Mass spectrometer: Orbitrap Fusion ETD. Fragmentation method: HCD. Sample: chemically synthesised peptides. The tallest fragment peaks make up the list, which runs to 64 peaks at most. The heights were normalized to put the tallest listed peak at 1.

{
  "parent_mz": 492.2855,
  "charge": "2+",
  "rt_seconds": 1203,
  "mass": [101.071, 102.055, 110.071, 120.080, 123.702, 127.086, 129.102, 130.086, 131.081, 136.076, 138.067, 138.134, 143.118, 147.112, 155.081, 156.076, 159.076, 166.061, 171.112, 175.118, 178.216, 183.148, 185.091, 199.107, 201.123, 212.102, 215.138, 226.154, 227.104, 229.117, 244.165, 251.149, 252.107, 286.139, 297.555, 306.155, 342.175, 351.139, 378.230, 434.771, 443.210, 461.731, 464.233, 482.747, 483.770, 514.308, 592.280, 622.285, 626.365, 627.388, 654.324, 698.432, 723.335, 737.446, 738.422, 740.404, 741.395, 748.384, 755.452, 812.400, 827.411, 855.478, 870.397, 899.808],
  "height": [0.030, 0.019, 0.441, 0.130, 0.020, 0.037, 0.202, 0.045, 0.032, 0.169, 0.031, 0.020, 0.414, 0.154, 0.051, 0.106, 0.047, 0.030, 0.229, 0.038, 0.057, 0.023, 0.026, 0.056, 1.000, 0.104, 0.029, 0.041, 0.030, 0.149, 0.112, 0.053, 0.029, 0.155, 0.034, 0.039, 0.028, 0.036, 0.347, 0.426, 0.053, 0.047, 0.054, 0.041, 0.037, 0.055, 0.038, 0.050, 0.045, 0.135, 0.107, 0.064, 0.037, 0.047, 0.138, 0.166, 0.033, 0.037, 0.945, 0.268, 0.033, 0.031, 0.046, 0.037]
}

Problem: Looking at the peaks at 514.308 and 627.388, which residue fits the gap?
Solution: The residue matching the gap of 113.080 is leucine or isoleucine (L/I), residue mass 113.084.

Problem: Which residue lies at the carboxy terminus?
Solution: That is lysine (K).

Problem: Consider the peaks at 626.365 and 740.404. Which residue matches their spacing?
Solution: It works out to 114.039, which fits asparagine (N) (residue mass 114.043).

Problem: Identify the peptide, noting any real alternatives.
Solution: {"DIGALRNPK": "very high, 99%"}

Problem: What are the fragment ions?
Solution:
129.102 → y(1)-H2O
130.086 → y(1)-NH3
143.118 → int IG-CO
147.112 → y(1)
171.112 → int IG
201.123 → a(2)
212.102 → int NP
226.154 → y(2)-H2O
229.117 → b(2)
244.165 → y(2)
286.139 → b(3)
378.230 → y(7)^2+
434.771 → y(8)^2+
483.770 → precursor-NH3^2+
514.308 → y(4)
626.365 → b(6)
627.388 → y(5)
698.432 → y(6)
738.422 → y(7)-NH3
740.404 → b(7)
741.395 → b(7) 13C
755.452 → y(7)

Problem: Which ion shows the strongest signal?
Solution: It is a(2) at m/z 201.123: the first 2 residues (DI), charge 1+, minus CO.